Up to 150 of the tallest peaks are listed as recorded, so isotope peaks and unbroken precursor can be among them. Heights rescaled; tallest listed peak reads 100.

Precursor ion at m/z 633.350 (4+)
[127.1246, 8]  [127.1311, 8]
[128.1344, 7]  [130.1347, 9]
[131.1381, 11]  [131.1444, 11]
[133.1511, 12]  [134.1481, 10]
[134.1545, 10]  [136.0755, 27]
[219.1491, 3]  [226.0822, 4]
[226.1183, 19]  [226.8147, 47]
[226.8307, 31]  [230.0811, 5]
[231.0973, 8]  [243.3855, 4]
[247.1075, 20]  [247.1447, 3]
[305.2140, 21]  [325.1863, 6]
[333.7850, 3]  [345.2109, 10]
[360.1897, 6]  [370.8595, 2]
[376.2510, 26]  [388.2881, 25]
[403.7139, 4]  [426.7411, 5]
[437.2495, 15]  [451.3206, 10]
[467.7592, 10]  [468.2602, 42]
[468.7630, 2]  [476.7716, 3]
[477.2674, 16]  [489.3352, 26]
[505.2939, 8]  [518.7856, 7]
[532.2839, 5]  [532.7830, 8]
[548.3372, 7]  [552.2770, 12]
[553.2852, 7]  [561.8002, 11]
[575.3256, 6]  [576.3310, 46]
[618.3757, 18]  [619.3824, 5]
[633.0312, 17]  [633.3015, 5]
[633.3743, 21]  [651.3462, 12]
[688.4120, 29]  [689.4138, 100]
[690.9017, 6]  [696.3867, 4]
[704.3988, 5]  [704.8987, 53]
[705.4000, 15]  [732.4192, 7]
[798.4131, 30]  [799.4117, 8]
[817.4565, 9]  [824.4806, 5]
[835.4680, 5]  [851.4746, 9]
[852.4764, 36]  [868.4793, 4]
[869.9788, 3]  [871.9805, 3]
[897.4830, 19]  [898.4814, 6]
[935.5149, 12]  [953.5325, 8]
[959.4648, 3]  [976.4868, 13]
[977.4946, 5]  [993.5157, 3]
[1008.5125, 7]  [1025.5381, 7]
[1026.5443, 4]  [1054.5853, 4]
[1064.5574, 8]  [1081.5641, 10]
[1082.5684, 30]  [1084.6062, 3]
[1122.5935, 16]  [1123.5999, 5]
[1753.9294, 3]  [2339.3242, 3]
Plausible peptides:
* [TMTpro]-ALENEDK[TMTpro]PQVFVDYVR (99%)
PTMs: a TMTpro tag on the N-terminus and a TMTpro tag on K7 | Chemical formula: C102[13C]14H182N24[15N]4O34 | Theoretical neutral mass: 2529.3724 Da | Matched intensity: 41% | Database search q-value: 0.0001 | Source protein: VWFA domain-containing protein (Bd0625, Q6MQ58) | Residues: 249-264
Fragment annotation:
127.1246: reporter ion
127.1311: reporter ion
128.1344: reporter ion
130.1347: reporter ion
131.1381: reporter ion
131.1444: reporter ion
133.1511: reporter ion
134.1481: reporter ion
134.1545: reporter ion
136.0755: imm Y
305.2140: tag ion
325.1863: int(PQV)
376.2510: b1
437.2495: y3
489.3352: b2
552.2770: y4
553.2852: y4 isotope
561.8002: y9 2+
618.3757: b3
619.3824: b3 isotope
651.3462: y5
696.3867: b7-NH3 2+
704.8987: b7 2+
705.4000: b7 2+ isotope
732.4192: b4
798.4131: y6
799.4117: y6 isotope
817.4565: b9 2+
835.4680: y11 2+
897.4830: y7
898.4814: y7 isotope
959.4648: b6-NH3
976.4868: b6
977.4946: b6 isotope
1008.5125: y8-NH3
1025.5381: y8
1026.5443: y8 isotope
1122.5935: y9
1123.5999: y9 isotope

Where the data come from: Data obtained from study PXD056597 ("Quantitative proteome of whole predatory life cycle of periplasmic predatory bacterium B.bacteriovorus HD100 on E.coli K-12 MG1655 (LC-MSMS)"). Species: Bdellovibrio bacteriovorus HD100. Recorded for this sample: strain: HD100 and K-12 MG1655; material: cell pellet; genotype: wild type; medium: Ca/HEPES buffer. Protein cleavage by trypsin. The experiment used Orbitrap Fusion Lumos as its mass spectrometer.